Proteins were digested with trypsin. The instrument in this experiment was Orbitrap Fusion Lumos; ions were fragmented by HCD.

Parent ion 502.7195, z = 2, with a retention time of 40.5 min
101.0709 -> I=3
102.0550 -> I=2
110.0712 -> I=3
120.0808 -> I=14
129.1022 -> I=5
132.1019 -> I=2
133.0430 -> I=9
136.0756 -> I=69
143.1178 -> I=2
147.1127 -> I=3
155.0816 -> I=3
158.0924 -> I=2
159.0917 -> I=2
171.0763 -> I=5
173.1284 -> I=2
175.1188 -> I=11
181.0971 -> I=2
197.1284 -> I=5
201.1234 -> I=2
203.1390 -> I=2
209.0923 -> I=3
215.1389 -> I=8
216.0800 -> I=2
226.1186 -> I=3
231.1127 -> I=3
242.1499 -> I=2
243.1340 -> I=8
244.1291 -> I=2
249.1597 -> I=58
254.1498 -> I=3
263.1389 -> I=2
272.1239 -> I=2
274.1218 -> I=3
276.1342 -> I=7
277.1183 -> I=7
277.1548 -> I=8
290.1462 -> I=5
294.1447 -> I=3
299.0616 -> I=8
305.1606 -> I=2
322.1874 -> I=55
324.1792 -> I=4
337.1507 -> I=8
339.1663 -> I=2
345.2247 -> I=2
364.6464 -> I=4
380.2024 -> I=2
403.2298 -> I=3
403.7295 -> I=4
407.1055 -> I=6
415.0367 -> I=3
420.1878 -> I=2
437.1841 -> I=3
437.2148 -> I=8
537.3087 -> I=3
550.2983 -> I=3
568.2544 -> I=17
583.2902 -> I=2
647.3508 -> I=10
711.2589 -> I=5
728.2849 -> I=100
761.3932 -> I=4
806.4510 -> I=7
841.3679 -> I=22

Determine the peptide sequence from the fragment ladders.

Taking the precursor at m/z 502.7195 with its charge of 2+, we get a neutral mass of 1003.424 Da.

y series read C-terminus first; origin at water plus a proton (19.018):
y1 175.1188: +156.1010 = R
y2 322.1874: +147.0686 = F
y3 437.2148: +115.0274 = D
y4 568.2544: +131.0396 = M
y5 728.2849: +160.0305 = C(+57.02)
y6 841.3679: +113.0830 = L/I
Mass difference, last y ion to MH+: 163.06 = Y

b ladder from the N-terminus, baseline proton = 1.007:
b2 277.1548: +276.1475 = a gap that fits L/I + Y (order open)
b3 437.1841: +160.0293 = C(+57.02)

The matching peptide is YLC[Carbamidomethyl]MDFR; 1003.426 Da is its calculated mass. Caveat: nothing in these steps tells L from I.

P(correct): 99%
Fragment ions:
120.0808: imm. F
133.0430: imm. C(cam)
136.0756: imm. Y
158.0924: y1-NH3
175.1188: y1
249.1597: a2
274.1218: LC[Carbamidomethyl] internal
277.1548: b2
305.1606: y2-NH3
322.1874: y2
364.6464: y5 2+
407.1055: C[Carbamidomethyl]MD internal
420.1878: y3-NH3
437.1841: b3
437.2148: y3
568.2544: y4
711.2589: y5-NH3
728.2849: y5
841.3679: y6